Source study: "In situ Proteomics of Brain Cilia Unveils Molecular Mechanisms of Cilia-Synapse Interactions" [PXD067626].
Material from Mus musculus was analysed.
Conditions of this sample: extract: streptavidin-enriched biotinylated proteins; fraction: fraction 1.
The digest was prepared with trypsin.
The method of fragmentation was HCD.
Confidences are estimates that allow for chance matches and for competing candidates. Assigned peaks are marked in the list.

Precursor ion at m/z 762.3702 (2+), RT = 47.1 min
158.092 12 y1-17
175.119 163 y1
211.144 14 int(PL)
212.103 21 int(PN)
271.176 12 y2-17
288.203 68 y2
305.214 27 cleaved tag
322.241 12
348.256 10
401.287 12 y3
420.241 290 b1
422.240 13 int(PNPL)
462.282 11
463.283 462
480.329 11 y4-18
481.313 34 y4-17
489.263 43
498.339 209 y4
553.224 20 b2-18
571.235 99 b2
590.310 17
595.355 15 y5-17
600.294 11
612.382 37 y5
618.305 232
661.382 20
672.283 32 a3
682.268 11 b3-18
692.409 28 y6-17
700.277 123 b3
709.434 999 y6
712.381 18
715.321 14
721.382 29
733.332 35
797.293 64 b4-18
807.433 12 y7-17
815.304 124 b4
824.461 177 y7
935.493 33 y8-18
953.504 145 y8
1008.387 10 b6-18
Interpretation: (+304.21)-DC(+47.98)EDPNPLIR (confidence 90%)
Mods: a TMTpro tag on the N-terminus and trioxidation on C2 | Molecular formula: C56[13C]7H103N15[15N]2O24S | Error: +0.0 ppm | Matched intensity: 75% | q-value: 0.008 | Observed mass: 1522.726 Da | Order not shown by the fragments: none